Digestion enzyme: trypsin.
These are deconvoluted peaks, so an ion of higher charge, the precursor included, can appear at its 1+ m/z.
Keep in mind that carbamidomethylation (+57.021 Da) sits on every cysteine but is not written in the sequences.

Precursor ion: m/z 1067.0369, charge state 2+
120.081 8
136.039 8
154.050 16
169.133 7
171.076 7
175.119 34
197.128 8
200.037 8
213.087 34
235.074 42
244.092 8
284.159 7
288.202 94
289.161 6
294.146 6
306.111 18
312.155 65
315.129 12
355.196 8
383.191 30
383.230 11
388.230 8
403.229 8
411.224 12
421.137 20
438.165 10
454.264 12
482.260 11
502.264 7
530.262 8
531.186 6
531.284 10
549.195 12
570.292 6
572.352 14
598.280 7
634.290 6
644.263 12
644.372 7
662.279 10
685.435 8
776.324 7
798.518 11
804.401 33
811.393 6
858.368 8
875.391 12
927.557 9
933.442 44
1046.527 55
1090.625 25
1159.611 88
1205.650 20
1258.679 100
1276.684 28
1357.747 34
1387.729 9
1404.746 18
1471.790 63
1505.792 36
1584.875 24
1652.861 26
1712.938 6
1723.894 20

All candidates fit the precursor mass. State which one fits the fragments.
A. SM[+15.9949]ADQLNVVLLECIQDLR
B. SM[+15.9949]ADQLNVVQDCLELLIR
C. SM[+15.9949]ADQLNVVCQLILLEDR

A
Per candidate, the matched b and y ions number 21 for A, 15 for B and 14 for C.

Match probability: 99%
Explained peaks:
m/z 171.076: b2-CH4SO
m/z 175.119: y1
m/z 235.074: b2
m/z 244.092: int. DQ
m/z 288.202: y2
m/z 306.111: b3
m/z 315.129: int. ADQ
m/z 403.229: y3
m/z 421.137: b4
m/z 531.186: b5-H2O
m/z 531.284: y4
m/z 549.195: b5
m/z 598.280: b6-CH4SO
m/z 634.290: a6
m/z 644.263: b6-H2O
m/z 644.372: y5
m/z 662.279: b6
m/z 776.324: b7
m/z 804.401: y6
m/z 811.393: b8-CH4SO
m/z 858.368: b8-NH3
m/z 875.391: b8
m/z 933.442: y7
m/z 1046.527: y8
m/z 1159.611: y9
m/z 1258.679: y10
m/z 1357.747: y11
m/z 1471.790: y12
m/z 1584.875: y13
m/z 1712.938: y14